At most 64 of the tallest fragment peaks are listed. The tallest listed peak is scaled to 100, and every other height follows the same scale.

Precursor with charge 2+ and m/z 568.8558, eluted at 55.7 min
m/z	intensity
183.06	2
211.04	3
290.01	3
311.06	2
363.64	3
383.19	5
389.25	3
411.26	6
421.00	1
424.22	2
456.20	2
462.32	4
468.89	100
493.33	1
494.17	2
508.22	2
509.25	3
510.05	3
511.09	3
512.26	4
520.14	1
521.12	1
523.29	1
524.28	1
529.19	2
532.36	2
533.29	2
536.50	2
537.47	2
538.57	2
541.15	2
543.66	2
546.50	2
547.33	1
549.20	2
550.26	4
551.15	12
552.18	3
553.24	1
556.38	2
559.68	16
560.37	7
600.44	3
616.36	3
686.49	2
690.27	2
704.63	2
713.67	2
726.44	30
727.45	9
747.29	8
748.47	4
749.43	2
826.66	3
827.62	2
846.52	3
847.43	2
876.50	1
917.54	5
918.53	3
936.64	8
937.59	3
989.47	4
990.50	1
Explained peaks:
726.44,y6
936.64,y8
468.89,y8^2
411.26,b4
508.22,b5
183.06,b2-H2O
559.68,precursor-H2O^2
727.45,y6 isotope
937.59,y8 isotope
Interpretation: LSPIPEVILR
Estimated probability: 0.90
Elemental formula: C53H93N13O14
Calculated mass: 1135.6965 Da
Precursor mass error: +0.5 ppm
Cleavages seen: 3 of 9
Measured neutral mass: 1135.697 Da
Order not shown by the fragments: L1-S2, P3-I4, E6-R10

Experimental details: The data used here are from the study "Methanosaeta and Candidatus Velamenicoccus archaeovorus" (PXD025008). Recorded for this sample: run type: fraction series; organism: Methanosaeta and Candidatus Velamenicoccus archaeovorus (enrichment culture); material: cells; medium: methanogenic medium with limonene as carbon source; fraction: gel slice 01. Cleavage enzyme: trypsin. Fragmentation: CID; instrument: LTQ Orbitrap Velos. Expect fragment mass errors of up to 0.5 m/z.